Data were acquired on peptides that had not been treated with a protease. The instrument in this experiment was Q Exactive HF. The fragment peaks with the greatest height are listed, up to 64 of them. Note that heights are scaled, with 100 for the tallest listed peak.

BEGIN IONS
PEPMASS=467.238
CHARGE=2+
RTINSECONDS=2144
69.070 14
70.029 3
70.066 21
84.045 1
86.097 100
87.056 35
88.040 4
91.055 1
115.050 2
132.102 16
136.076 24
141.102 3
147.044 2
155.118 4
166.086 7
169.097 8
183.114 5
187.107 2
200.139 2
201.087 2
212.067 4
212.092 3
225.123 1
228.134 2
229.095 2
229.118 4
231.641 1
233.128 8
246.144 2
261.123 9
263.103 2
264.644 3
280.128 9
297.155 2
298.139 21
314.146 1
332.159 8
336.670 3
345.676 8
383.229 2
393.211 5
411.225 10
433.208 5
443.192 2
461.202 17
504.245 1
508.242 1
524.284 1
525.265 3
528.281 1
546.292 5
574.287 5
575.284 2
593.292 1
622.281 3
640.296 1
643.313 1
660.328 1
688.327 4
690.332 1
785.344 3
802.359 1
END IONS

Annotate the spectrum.
- y1, 132.102
- y2, 246.144
- b2, 261.123
- b3, 332.159
- b4, 461.202
- b5, 574.287
- b6, 688.327
- b7, 802.359
- y2-H2O, 228.134
- y2-NH3, 229.118
- b3-H2O, 314.146
- b4-H2O, 443.192
- b7-NH3, 785.344
- a2, 233.128
- a4, 433.208
- a5, 546.292
- internal PA-CO, 141.102
- internal PA, 169.097
- internal AE, 201.087
- internal NN, 229.095
- internal PAE-H2O, 280.128
- internal PAE, 298.139
- internal PAEL, 411.225
- internal PAELN, 525.265
- imm P, 70.066
- imm E-H2O, 84.045
- imm L/I, 86.097
- imm N, 87.056
- imm Y, 136.076

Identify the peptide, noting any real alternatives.
YPAELNNI (99%)